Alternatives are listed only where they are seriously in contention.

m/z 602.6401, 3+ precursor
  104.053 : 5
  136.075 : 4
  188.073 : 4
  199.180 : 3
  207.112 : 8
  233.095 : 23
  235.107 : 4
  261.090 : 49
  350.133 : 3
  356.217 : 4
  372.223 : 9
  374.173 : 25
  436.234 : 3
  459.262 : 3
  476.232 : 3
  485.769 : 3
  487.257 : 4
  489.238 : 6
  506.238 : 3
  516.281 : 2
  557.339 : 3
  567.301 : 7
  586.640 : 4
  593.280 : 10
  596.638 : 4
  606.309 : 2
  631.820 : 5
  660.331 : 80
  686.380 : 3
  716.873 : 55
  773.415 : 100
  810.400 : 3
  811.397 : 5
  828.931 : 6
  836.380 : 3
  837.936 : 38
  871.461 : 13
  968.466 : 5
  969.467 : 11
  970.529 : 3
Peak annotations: y14(2+) at 773.415 | y12(2+) at 660.331 | y13(2+) at 716.873 | b2 at 261.090 | y15(2+) at 837.936 | b3 at 374.173 | a2 at 233.095 | y8 at 871.461 | y3 at 372.223 | y10(2+) at 567.301 | y15-H2O(2+) at 828.931 | y11(2+) at 631.820 | M immonium at 104.053 | b4 at 487.257 | Y immonium at 136.075 | p-H2O(3+) at 596.638 | internal ELL at 356.217 | y6 at 686.380 | y5 at 557.339 | y8(2+) at 436.234 | y9(2+) at 485.769 | a4 at 459.262 | y9 at 970.529 | b7 at 836.380 | internal GEY at 350.133
Likeliest peptide: MELLGEYVGQEGKPQK
Estimated confidence: 99%
Modified residues: none | Calculated mass: 1804.9029 Da | Mass error: -2.5 ppm | Matched intensity: 86% | Cleavages seen: 11 of 15 | Measured neutral mass: 1804.898 Da

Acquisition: Sample details: run type: standard. MS/MS fragmentation: HCD. The peptides are synthetic standards.